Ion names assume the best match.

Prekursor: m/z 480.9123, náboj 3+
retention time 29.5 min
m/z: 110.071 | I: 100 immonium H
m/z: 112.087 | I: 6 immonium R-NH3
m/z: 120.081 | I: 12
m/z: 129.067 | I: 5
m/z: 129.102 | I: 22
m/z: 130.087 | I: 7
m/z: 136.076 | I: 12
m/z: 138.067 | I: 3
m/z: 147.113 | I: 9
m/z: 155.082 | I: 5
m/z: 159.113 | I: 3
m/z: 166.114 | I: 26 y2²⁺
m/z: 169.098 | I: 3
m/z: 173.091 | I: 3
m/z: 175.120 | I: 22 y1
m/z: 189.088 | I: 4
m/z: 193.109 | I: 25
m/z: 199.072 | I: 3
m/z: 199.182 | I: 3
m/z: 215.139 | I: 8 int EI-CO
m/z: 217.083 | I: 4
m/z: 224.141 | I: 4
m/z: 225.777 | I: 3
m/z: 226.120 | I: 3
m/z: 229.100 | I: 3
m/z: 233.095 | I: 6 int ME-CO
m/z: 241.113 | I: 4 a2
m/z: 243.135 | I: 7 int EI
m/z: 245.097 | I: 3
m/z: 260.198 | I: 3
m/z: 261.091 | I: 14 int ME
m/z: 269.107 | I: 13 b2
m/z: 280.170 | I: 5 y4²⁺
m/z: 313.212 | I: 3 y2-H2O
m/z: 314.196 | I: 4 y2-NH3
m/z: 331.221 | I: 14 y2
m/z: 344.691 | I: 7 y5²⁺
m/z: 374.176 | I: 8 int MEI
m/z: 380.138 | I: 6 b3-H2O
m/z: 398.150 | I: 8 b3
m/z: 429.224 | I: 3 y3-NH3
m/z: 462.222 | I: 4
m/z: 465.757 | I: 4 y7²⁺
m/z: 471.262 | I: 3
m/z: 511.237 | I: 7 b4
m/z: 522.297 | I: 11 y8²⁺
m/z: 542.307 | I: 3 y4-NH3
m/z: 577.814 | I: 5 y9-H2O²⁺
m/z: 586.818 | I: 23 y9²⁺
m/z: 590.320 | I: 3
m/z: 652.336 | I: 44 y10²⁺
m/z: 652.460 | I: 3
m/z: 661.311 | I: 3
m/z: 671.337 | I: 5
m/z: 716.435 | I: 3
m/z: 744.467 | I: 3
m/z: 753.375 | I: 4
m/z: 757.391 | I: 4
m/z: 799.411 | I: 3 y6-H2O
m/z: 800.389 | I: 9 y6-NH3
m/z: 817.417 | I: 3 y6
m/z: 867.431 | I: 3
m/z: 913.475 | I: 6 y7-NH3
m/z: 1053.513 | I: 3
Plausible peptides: {"HMEIIEEIDRR": "99%"}
PTMs: none | Elemental formula: C60H101N19O20S | Calculated monoisotopic mass: 1439.7191 Da | Intensity explained: 68% | Bond coverage: 9 of 10 | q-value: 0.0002

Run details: Protein digestion was performed with trypsin. Frag. method: HCD.